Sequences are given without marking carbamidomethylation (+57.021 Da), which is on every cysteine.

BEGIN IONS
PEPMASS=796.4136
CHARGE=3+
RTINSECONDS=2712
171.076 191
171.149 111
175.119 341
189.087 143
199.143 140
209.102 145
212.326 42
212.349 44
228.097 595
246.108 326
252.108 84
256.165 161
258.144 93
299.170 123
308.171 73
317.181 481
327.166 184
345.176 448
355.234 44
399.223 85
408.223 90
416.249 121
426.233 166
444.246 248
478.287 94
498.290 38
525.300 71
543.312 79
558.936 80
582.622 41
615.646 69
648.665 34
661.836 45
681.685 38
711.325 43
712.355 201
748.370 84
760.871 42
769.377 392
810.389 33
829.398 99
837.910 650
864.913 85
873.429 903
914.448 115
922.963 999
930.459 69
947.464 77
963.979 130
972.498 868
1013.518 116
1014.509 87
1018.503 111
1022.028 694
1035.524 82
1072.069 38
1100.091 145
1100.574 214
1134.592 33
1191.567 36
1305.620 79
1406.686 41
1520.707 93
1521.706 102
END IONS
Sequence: STGVVVVAHNTGMVAAQSAEFRR
Conf.: 99%
Modified residues: none
Chemical formula: C101H167N33O32S
Calculated monoisotopic mass: 2386.2176 Da
Precursor mass error: +0.6 ppm
Backbone bonds with an ion: 14 of 22
What each peak is:
* 922.963 = y17 2+
* 873.429 = y16 2+
* 972.498 = y18 2+
* 1022.028 = y19 2+
* 837.910 = y15 2+
* 228.097 = b3-H2O
* 317.181 = a4
* 345.176 = b4
* 769.377 = y14 2+
* 175.119 = y1
* 246.108 = b3
* 444.246 = b5
* 712.355 = y13 2+
* 171.076 = b2-H2O
* 327.166 = b4-H2O
* 426.233 = b5-H2O
* 256.165 = int GVV
* 209.102 = int AH
* 1100.091 = y21 2+
* 189.087 = b2
* 199.143 = int VV
* 963.979 = y18-NH3 2+
* 416.249 = a5
* 1013.518 = y19-NH3 2+
* 914.448 = y17-NH3 2+
* 171.149 = int VV-CO
* 1018.503 = y9-NH3
* 1521.706 = y14-NH3 isotope
* 829.398 = y15-NH3 2+
* 478.287 = y3
* 1520.707 = y14-NH3
* 258.144 = int TGV
* 864.913 = y16-NH3 2+
* 252.108 = int HN
* 748.370 = y6-NH3
* 1035.524 = y9
* 543.312 = b6
* 1305.620 = y12-NH3
* 947.464 = y8-NH3
* 308.171 = int VAH
* 525.300 = b6-H2O
* 661.836 = y12 2+
* 355.234 = int GVVV
* 760.871 = y14-NH3 2+
* 1406.686 = b15-NH3
* 1134.592 = y10

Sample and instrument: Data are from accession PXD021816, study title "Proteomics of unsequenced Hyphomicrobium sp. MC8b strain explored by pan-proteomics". The sample was taken from Hyphomicrobium sp. MC8b. Conditions of this sample: strain: MC8b; material: cells; medium: mineral minimal medium; time: exponential phase; genome: PRJEB40967. enzyme=trypsin. Spectrometer: Q Exactive HF.